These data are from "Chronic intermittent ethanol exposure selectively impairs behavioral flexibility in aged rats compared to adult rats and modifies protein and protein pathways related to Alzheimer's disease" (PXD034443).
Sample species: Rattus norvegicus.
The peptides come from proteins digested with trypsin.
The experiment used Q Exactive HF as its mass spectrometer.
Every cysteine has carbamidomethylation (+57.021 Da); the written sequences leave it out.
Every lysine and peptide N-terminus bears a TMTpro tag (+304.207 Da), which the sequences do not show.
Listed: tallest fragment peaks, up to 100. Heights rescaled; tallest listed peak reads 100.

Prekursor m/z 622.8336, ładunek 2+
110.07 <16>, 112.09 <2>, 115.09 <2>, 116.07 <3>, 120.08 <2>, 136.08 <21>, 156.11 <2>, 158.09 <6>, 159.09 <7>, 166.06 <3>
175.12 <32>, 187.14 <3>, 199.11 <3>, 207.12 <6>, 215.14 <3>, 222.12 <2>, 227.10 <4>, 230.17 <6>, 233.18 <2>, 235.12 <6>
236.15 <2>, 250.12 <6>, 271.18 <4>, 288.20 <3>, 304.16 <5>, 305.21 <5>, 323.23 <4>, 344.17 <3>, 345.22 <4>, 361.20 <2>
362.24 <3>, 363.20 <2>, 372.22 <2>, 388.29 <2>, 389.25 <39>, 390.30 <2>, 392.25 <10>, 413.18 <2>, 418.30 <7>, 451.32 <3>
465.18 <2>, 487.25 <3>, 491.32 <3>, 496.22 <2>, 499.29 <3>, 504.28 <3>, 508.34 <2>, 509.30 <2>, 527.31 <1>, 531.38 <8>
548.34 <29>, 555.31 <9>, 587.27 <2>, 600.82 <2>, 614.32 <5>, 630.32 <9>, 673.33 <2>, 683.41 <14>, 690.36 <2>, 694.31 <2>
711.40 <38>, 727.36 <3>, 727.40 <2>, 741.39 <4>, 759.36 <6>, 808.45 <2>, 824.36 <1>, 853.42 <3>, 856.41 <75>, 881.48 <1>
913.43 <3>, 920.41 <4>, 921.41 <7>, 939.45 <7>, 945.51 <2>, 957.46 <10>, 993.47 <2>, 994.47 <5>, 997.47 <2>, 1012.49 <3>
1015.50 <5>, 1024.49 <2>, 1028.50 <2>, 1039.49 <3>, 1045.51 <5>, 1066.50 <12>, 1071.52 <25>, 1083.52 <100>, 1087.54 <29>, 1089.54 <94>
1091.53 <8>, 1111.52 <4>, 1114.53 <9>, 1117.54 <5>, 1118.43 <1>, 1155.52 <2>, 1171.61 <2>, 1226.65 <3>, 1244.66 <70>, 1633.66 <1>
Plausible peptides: {"SYWDTLR": "secure, 99%"}
Formula: C51[13C]7H86N12[15N]2O16; Monoisotopic mass: 1243.6522 Da; Precursor mass error: +0.4 ppm; Explained intensity: 36%; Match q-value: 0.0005; Observed mass: 1243.653 Da; Order not fixed by the main ion series: none
Peak labels: 112.09 (imm(R-NH3)), 136.08 (imm(Y)), 158.09 (y1-NH3), 159.09 (imm(W)), 175.12 (y1), 271.18 (y2-NH3), 288.20 (y2), 305.21 (whole tag), 372.22 (y3-NH3), 389.25 (y3), 392.25 (b1), 465.18 (internal YWD), 487.25 (y4-NH3), 504.28 (y4), 527.31 (a2), 555.31 (b2), 614.32 (precursor-NH3^2), 673.33 (y5-NH3), 690.36 (y5), 741.39 (b3), 853.42 (y6), 856.41 (b4), 939.45 (b5-H2O), 957.46 (b5), 1244.66 (precursor)
Looks chimeric with: SVGYPHPEWM(ox)WR, charge 3, m/z 622.31; its peaks: 361.20 (y2), 491.32 (b2), 548.34 (b3), 694.31 (y4), 711.40 (b4), 808.45 (b5), 920.41 (y6), 945.51 (b6), 1171.61 (b8)